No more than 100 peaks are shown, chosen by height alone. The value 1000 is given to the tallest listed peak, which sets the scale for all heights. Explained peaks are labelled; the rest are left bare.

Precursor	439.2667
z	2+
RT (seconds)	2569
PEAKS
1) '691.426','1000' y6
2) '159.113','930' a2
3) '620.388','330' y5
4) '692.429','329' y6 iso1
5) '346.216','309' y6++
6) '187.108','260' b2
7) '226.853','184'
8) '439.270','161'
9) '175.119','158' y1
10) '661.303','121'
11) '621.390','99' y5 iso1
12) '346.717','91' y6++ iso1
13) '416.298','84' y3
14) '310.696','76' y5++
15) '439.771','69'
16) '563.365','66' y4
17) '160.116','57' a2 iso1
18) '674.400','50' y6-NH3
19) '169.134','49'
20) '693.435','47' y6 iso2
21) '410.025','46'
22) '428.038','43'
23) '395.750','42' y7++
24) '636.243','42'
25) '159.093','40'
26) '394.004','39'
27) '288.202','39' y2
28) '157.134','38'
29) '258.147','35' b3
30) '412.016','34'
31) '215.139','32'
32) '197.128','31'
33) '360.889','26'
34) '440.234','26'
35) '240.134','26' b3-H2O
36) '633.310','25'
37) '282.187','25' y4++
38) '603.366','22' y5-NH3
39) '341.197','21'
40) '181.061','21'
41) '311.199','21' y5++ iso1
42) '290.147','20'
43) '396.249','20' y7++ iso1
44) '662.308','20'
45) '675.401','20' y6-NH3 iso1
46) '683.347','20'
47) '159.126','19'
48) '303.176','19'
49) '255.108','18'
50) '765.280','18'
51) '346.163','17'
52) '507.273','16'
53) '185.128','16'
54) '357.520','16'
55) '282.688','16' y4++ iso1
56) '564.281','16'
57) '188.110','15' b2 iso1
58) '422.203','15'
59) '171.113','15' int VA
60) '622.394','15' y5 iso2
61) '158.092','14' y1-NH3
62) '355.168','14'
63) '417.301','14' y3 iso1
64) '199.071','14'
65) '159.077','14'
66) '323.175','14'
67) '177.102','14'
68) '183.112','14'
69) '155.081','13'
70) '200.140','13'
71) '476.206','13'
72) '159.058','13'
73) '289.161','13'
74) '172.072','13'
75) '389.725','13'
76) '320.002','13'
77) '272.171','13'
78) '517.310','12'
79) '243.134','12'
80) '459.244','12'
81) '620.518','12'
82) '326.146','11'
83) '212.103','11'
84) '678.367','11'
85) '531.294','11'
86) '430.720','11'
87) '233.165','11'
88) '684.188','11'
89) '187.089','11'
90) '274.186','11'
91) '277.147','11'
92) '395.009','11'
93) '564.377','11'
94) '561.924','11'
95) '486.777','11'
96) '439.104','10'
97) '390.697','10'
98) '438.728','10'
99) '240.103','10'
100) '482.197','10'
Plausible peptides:
  SVAGFKIR: firm, 99%
Mods: none | Theoretical neutral mass: 876.5181 Da | Explained intensity: 71% | Bond coverage: 7 of 7 | Protein: Large ribosomal subunit protein uL5 (rplE, P62401) | Residues: 73-80 | Order not shown by the fragments: none

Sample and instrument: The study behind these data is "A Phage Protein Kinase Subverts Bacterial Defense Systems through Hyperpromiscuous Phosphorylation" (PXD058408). Organism: Escherichia coli. Experimental condition: material: cells. Digestion was done with trypsin. Fragmentation used: HCD.